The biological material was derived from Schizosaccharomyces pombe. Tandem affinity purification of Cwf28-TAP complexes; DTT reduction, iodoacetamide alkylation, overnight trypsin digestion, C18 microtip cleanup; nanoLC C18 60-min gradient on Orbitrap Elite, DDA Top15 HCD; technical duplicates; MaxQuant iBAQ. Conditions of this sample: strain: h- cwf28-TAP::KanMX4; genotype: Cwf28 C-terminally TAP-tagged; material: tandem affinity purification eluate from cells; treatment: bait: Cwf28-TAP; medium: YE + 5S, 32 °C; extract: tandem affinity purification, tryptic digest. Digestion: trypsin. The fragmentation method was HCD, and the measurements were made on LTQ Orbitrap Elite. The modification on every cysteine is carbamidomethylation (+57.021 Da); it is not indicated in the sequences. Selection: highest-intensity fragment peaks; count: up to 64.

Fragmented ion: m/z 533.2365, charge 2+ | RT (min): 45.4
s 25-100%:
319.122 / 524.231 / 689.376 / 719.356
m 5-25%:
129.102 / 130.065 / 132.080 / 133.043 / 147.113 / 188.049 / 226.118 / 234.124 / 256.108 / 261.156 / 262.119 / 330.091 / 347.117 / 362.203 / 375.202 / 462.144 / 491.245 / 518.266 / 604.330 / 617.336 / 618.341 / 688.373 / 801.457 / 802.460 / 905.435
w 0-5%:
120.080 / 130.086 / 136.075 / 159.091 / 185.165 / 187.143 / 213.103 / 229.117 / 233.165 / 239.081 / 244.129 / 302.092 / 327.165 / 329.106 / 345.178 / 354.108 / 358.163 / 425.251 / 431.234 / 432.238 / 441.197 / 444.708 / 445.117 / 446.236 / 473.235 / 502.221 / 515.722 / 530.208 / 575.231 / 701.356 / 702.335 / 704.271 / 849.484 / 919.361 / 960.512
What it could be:
1) CWDLETNK [0.99]
Molecular formula: C45H68N12O16S
Precursor error: -1.2 ppm
Explained intensity: 62%
Neutral mass: 1064.458 Da
Ions assigned:
y1-H2O: 129.102
y1-NH3: 130.086
a1: 133.043
y1: 147.113
Imm-W: 159.091
int(DL): 229.117
y2-NH3: 244.129
y2: 261.156
a2: 319.122
b2-H2O: 329.106
y3-NH3: 345.178
b2: 347.117
int(DLE): 358.163
y3: 362.203
y7-NH3 2+: 444.708
b3: 462.144
y4-H2O: 473.235
y4: 491.245
prec-H2O 2+: 524.231
b4: 575.231
y5: 604.330
y6-NH3: 702.335
b5: 704.271
y6: 719.356
y7: 905.435
b7: 919.361